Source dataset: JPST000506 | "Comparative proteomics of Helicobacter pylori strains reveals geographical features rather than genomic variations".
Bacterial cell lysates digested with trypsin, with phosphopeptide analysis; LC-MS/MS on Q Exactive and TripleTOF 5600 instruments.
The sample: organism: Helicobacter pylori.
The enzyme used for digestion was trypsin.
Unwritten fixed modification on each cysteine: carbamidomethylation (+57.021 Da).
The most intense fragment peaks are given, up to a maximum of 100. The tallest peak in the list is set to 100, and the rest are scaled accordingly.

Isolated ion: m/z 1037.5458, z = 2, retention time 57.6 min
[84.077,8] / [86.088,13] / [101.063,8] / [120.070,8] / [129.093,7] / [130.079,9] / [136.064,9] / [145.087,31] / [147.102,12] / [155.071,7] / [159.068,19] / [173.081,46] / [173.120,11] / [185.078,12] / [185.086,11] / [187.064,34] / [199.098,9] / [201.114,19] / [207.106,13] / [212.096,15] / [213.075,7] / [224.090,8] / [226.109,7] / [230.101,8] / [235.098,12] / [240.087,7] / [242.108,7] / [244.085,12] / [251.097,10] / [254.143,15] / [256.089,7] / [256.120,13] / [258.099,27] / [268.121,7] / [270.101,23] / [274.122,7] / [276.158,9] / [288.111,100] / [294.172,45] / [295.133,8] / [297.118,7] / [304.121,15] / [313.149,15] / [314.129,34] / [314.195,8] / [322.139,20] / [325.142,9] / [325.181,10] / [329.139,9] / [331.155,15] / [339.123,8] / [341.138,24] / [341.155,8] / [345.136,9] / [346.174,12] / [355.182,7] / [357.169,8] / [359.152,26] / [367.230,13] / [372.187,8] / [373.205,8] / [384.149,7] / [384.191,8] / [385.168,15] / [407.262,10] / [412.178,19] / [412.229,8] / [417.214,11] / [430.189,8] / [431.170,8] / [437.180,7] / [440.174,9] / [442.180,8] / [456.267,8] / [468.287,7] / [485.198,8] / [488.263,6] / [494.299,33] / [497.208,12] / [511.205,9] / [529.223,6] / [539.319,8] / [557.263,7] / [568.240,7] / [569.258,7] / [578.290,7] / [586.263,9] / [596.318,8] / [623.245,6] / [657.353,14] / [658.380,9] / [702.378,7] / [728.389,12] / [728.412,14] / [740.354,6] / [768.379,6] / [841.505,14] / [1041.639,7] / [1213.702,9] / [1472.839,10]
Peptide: TADAAGDGTTTATVLAYSIFK
Probability: 0.99
Competing matches: none
Elemental formula: C91H144N22O33; Calculated mass: 2073.0266 Da; Error: +24.3 ppm; Explained intensity: 32%; Backbone bonds with an ion: 12 of 20; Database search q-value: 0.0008; Order taken from the database: T1-D3, G6-D7, G8-T10, T11-A12, T13-V14, F20-K21
Peak identities: {"288.111": "b3", "294.172": "y2", "494.299": "y4", "359.152": "b4", "341.138": "b4-H2O", "270.101": "b3-H2O", "322.139": "int. AYS", "412.178": "b5-H2O", "304.121": "int. AYS-H2O", "331.155": "a4", "841.505": "y7", "657.353": "y5", "728.389": "y6", "1472.839": "y14", "407.262": "y3", "329.139": "int. ADAA", "1213.702": "y11", "430.189": "b5", "373.205": "int. TATV", "1041.639": "y9"}